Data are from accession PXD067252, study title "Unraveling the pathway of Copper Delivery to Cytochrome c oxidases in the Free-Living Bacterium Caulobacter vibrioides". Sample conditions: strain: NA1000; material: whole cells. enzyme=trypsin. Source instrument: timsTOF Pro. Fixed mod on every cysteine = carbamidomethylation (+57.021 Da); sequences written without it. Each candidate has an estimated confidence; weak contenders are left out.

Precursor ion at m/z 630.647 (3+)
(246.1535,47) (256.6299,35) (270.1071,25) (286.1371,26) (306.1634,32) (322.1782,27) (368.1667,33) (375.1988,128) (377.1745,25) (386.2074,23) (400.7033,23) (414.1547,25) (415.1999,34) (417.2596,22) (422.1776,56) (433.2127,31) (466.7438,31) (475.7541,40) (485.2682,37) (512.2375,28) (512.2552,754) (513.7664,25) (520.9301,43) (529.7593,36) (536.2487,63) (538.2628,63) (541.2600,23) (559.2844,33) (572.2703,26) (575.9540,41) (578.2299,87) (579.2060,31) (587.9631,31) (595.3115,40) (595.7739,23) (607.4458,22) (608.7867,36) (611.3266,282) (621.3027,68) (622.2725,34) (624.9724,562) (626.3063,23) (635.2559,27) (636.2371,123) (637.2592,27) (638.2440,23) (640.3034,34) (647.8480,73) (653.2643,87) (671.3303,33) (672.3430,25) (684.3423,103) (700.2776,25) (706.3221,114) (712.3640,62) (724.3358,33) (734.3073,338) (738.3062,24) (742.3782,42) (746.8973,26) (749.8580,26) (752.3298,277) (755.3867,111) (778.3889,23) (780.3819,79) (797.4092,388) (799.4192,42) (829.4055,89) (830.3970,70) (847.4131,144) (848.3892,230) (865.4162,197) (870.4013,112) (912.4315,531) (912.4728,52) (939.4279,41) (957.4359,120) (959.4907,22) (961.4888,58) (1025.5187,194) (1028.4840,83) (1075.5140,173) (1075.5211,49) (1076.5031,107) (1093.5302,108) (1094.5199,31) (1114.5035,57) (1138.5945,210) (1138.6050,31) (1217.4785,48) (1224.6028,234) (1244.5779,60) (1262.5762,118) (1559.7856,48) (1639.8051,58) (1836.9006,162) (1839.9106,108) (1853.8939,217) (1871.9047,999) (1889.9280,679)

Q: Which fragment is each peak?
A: 246.15 (y2 +AR), 375.20 (y3 +E), 512.26 (y4 +H), 256.63 (y4^2), 611.33 (y5 +V), 306.16 (y5^2), 797.41 (y6 +W), 912.43 (y7 +D), 1025.52 (y8 +I), 1138.61 (y9 +L), 647.85 (y11^2 +GV), 712.36 (y12^2 +E), 587.96 (y15^3 +SNH), 653.26 (b6), 752.33 (b7 +V), 865.42 (b8 +L), 433.21 (b8^2), 1093.53 (b10 +ID), 640.30 (b11^2 +W), 780.38 (y6-NH3), 829.41 (y14-NH3^2), 578.23 (b5-H2O), 579.21 (b5-NH3), 635.26 (b6-H2O), 636.24 (b6-NH3), 734.31 (b7-H2O), 847.41 (b8-H2O), 848.39 (b8-NH3), 961.49 (b9-NH3), 1075.51 (b10-H2O), 1076.50 (b10-NH3), 538.26 (b10-H2O^2), 1262.58 (b11-NH3), 749.86 (b13-NH3^2), 724.34 (a7), 624.97 (p-NH3^3), 1889.93 (p), 286.14 (internal EGV), 415.20 (internal IDW)

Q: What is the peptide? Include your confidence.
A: QSNHEGVLIDWVHEAR
Conf.: confident, 99%
Not ruled out: none